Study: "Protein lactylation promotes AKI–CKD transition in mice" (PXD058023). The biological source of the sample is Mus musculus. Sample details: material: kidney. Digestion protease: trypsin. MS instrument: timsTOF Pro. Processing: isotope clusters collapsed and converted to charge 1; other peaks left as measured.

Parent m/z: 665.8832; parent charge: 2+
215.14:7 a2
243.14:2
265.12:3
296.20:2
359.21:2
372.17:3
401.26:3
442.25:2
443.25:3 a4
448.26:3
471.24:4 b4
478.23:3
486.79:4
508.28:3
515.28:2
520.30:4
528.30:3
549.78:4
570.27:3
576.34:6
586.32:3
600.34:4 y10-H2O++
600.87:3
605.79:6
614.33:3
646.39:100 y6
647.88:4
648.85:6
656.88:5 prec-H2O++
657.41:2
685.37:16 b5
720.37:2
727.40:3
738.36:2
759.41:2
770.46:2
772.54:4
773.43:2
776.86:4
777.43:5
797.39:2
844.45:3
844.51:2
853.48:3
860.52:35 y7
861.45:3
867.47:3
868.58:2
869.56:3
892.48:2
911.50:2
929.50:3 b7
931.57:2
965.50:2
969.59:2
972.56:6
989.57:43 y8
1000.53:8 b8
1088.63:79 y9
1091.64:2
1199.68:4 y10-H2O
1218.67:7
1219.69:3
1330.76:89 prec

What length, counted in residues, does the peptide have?
Residue count: 11.

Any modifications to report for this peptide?
Yes. What should be reported: hydroxyisobutyrylation on K5.

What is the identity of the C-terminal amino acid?
K (lysine).

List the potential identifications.
IEVEK(hib)PFAIAK
Probability correct: 90%
Close rivals: none found

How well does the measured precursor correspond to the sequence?
By calculation the m/z is 665.8845, which means an error of -1.9 ppm.